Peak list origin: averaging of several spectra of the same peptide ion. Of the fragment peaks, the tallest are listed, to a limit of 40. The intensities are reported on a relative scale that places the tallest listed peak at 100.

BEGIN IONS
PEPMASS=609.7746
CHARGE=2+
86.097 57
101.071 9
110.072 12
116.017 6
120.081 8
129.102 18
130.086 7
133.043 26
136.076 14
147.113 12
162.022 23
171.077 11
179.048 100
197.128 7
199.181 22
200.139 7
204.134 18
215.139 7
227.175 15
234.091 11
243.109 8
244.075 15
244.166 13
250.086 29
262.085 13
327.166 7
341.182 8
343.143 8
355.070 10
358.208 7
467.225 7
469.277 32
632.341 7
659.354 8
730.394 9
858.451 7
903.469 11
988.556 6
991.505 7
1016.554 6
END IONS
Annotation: immonium L/I at 86.10, immonium Q at 101.07, immonium C(cam) at 133.04, y1+ at 179.05, a2+ at 215.14, y2+ at 250.09, b4-H2O+ at 467.23
Plausible peptides:
  ELNQAADNLAC(cam) [0.60]

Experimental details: Sampled organism(s): Escherichia coli. Spectra were acquired by HCD fragmentation.